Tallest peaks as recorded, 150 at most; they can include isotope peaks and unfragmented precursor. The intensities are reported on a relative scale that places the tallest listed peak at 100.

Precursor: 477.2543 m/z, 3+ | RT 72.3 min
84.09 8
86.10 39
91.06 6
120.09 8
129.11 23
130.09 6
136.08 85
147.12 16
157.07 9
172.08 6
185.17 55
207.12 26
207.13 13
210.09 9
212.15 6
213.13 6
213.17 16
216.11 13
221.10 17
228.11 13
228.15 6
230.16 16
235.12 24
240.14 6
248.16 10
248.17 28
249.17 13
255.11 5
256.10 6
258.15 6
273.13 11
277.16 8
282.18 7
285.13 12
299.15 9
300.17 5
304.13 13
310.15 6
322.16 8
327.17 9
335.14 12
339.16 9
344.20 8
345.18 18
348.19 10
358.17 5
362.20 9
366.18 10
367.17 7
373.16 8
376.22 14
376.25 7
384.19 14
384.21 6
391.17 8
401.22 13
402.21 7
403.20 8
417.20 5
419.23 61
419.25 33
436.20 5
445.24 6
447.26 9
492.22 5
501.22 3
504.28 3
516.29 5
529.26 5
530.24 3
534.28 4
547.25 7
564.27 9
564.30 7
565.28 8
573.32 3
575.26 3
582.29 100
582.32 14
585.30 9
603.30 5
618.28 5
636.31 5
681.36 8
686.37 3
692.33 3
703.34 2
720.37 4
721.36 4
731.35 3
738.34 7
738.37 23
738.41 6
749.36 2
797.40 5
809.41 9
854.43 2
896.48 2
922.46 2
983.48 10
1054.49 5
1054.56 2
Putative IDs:
  VIYASSAGVYGNTK (confidence 0.99)
Elemental formula: C64H100N16O21 | Calculated monoisotopic mass: 1428.7249 Da | Mass error: +11.3 ppm | Explained intensity: 28% | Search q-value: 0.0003 | Precursor neutral mass: 1428.741 Da | Order taken from the database: V1-Y3, T13-K14
Assignments:
  248.16 y2
  344.20 y3-H2O
  345.18 y3-NH3
  348.19 int(IYA)
  362.20 y3
  376.22 b3
  401.22 y4-H2O
  402.21 y4-NH3
  419.23 y4
  447.26 b4
  516.29 b5-H2O
  564.27 y5-H2O
  582.29 y5
  603.30 b6-H2O
  681.36 y6
  720.37 y7-H2O
  721.36 y7-NH3
  738.37 y7
  809.41 y8
  983.48 y10

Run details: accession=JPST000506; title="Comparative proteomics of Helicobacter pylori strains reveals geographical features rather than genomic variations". Sample details: organism: Helicobacter pylori. Proteins were digested with trypsin.